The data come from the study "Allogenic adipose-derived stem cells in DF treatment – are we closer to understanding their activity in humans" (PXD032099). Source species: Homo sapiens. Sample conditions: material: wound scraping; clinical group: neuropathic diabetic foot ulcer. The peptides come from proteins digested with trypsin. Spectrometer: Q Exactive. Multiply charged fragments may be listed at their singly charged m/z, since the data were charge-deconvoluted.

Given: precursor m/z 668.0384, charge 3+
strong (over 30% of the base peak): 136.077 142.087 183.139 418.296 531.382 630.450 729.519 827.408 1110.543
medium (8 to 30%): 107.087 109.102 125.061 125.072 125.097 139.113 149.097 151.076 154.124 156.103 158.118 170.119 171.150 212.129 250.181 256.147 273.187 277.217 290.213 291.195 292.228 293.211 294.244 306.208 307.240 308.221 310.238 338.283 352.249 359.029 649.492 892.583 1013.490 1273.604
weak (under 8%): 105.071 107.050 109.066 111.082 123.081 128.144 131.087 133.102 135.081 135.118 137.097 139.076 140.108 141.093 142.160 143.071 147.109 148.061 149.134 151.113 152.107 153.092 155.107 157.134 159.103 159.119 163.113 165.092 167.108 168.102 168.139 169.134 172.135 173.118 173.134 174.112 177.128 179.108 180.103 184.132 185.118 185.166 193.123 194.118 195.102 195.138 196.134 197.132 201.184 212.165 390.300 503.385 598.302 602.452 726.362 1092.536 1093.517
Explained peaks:
148.06  y1+
598.30  y4+
726.36  y5+
827.41  y6+
1013.49  y7+
1110.54  y8+
1273.60  y9+
418.30  b1+
531.38  b2+
630.45  b3+
729.52  b4+
892.58  b5+
1092.54  y8-H2O+
1093.52  y8-NH3+
390.30  a1+
503.39  a2+
602.45  a3+
136.08  immonium Y
What it could be:
  [iTRAQ8plex]-LLVVYPWTQRFFE | 0.99
Mods: an iTRAQ 8-plex tag on the N-terminus; Monoisotopic mass: 2001.1031 Da; Matched intensity: 40%; Bond coverage: 10 of 12; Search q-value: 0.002; Precursor neutral mass: 2001.093 Da; Order not shown by the fragments: R10-F12